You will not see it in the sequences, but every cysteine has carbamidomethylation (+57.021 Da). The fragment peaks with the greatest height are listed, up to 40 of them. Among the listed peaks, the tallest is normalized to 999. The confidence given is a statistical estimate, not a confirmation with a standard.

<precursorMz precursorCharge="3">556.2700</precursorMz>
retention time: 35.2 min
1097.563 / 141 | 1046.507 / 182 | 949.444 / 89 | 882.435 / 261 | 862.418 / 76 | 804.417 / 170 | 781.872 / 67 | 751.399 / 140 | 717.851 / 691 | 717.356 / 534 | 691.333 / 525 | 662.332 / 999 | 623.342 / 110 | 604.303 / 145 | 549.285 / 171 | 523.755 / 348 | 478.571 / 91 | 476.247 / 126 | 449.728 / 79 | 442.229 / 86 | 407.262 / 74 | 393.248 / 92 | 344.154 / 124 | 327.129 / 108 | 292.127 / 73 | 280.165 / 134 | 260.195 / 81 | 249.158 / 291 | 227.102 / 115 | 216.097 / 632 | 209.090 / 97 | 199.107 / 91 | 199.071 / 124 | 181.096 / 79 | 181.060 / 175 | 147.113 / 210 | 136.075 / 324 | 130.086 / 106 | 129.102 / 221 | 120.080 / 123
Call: SQQPESKMQSEFIK (90%)
Monoisotopic mass: 1665.8032 Da | Species: Homo sapiens
Peaks accounted for:
* 147.113 = y1
* 260.195 = y2
* 407.262 = y3
* 623.342 = y5
* 751.399 = y6
* 882.435 = y7
* 1097.563 = y9
* 549.285 = y9++
* 662.332 = y11++
* 216.097 = b2
* 344.154 = b3
* 129.102 = y1-H2O
* 130.086 = y1-NH3
* 717.356 = y12-H2O++
* 717.851 = y12-NH3++
* 781.872 = y13-NH3++
* 199.071 = b2-NH3
* 327.129 = b3-NH3
* 199.107 = int(PE-CO)
* 209.090 = int(PE-H2O)
* 227.102 = int(PE)
* 442.229 = int(PESK)
* 120.080 = imm F

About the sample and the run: Sample from Homo sapiens. Proteins were digested with trypsin. Fragmentation technique: HCD.